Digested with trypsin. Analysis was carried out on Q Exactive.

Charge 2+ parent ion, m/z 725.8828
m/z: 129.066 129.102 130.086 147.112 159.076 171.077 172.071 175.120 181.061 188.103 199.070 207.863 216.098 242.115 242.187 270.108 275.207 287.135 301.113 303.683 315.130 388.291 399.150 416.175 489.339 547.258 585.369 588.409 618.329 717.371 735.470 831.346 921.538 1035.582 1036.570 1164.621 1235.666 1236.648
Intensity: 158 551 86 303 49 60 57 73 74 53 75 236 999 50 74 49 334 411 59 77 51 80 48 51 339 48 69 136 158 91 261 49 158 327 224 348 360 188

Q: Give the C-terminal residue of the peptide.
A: Residue: lysine (K).

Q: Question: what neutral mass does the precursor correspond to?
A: 1449.751 Da, from (m/z − 1.00728) × 2.

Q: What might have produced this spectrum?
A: TNAENE[Carbamidomethyl]FVTIKK
P(correct): 0.90

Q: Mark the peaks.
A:
b2 216.098
y1-H2O 129.102
b3 287.135
y10 1235.666
y9 1164.621
y4 489.339
y2 275.207
y8 1035.582
y1 147.112
y6 735.470
y10²⁺ 618.329
y7 921.538
y5 588.409
precursor-NH3²⁺ 717.371
y1-NH3 130.086
y3 388.291
b2-NH3 199.070
internal IK 242.187
internal NE[Carbamidomethyl] 301.113
a2 188.103
internal NAE 315.130
b4 416.175
b3-NH3 270.108
b4-NH3 399.150

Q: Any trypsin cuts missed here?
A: Yes, 1; the enzyme did not cut after K11.

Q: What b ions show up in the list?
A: b2, b3 and b4.

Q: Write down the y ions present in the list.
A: y1, y2, y3, y4, y5, y6, y7, y8, y9 and y10.

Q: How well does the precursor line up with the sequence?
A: m/z calculated: 725.8805. Resulting error: +3.2 ppm.